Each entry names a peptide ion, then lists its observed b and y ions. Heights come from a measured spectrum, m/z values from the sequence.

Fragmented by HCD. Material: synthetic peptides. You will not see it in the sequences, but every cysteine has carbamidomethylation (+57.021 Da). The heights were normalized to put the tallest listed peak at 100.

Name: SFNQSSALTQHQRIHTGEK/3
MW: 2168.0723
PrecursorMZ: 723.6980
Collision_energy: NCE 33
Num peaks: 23
147.1128 5 y1
235.1077 27 b2
333.1768 8 y3
349.1506 9 b3
434.2245 18 y4
477.2092 4 b4
484.7672 1 y8^2
553.2967 8 y9^2
564.2413 1 b5
571.2834 12 y5
617.3260 7 y10^2
667.8499 19 y11^2
684.3675 4 y6
724.3918 31 y12^2
759.9104 27 y13^2
803.4265 58 y14^2
840.4686 5 y7
846.9424 100 y15^2
910.9717 26 y16^2
967.9932 54 y17^2
1105.5861 8 y9
1233.6447 4 y10
1334.6924 4 y11

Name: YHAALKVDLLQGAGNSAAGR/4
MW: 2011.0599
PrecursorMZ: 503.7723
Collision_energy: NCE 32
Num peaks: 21
175.1190 20 y1
232.1404 23 y2
301.1295 59 b2
303.1775 100 y3
372.1666 15 b3
374.2146 64 y4
443.2037 9 b4
449.7427 5 b8^2
461.2467 50 y5
506.2847 24 b9^2
556.2878 27 b5
562.8268 15 b10^2
571.3198 5 y18^3
575.2896 18 y6
626.8561 8 b11^2
632.3110 35 y7
655.3668 14 b12^2
703.3482 5 y8
760.3696 7 y9
776.4175 4 b15^2
1011.5622 4 b9

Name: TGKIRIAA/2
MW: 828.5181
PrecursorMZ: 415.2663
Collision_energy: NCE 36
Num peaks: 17
159.0764 8 b2
161.0921 6 y2
274.1761 2 y3
278.6819 14 b5^2
287.1714 2 b3
335.2239 3 b6^2
336.2318 6 y6^2
364.7425 11 y7^2
370.7425 3 b7^2
400.2554 2 b4
430.2773 26 y4
543.3613 100 y5
556.3566 8 b5
669.4406 2 b6
671.4563 27 y6
728.4777 33 y7
740.4777 1 b7

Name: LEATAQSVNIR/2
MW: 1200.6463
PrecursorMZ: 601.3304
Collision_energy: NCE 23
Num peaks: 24
175.1190 9 y1
243.1339 100 b2
288.2030 7 y2
314.1711 37 b3
358.7061 2 y6^2
394.2247 7 y7^2
402.2459 20 y3
415.2187 18 b4
444.7485 5 y8^2
480.2671 33 y9^2
486.2558 14 b5
501.3144 15 y4
544.7884 11 y10^2
588.3464 56 y5
614.3144 10 b6
701.3464 3 b7
716.4050 69 y6
787.4421 58 y7
800.4149 1 b8
888.4897 53 y8
914.4578 1 b9
959.5269 93 y9
1027.5419 2 b10
1088.5695 7 y10